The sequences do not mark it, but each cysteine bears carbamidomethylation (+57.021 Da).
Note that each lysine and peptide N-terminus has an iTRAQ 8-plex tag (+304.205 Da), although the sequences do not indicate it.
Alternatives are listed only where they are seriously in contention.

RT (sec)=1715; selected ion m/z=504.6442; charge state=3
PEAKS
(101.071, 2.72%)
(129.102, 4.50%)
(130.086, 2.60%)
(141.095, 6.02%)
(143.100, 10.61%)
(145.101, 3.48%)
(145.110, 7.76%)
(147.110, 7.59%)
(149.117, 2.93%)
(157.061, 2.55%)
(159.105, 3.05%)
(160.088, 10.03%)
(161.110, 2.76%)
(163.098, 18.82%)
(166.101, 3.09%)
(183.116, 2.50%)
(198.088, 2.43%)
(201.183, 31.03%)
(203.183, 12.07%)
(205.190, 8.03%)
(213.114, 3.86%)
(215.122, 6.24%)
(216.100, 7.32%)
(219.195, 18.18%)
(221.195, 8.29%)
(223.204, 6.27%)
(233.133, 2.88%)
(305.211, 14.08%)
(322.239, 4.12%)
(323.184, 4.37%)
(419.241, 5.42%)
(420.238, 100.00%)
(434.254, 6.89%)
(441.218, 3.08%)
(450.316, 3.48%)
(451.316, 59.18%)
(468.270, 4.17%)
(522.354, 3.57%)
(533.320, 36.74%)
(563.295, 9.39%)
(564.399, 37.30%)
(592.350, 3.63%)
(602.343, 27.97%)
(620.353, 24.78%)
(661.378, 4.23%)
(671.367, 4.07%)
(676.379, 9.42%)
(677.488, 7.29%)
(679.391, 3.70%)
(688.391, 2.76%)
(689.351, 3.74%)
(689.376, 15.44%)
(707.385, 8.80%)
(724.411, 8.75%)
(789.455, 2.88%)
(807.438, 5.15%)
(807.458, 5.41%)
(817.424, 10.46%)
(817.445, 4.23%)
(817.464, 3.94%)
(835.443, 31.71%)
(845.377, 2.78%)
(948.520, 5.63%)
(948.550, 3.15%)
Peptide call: DLSSQLLK
How sure: confident
Modifications: only the fixed ones
Chemical formula: C53[13C]14H118N16[15N]2O20
Precursor error: -4.8 ppm
Bonds covered: 7 of 7
From protein: Cytoplasmic dynein 1 heavy chain 1 (Dync1h1, Q9JHU4)
Species: Mus musculus
Neutral mass: 1510.911 Da
Fragment assignments:
  420.238 b1
  451.316 y1
  564.399 y2
  533.320 b2
  835.443 b5
  602.343 b3-H2O
  620.353 b3
  689.376 b4-H2O
  305.211 cleaved tag
  707.385 b4
  677.488 y3
  948.520 b6
  679.391 a4
  101.071 immonium Q

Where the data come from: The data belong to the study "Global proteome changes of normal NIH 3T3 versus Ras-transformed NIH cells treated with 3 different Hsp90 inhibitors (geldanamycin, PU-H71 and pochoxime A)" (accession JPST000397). Sample organism: Mus musculus. Conditions of this sample: material: cultured fibroblast cells; time: 24 h treatment; medium: DMEM with 10% fetal bovine serum; mixed in run: normal NIH-3T3 and Ras-transformed NIH-3T3 cells treated with vehicle (DMSO), geldanamycin, PU-H71 or pochoxime A. Protease used: trypsin. Spectra from TripleTOF 5600.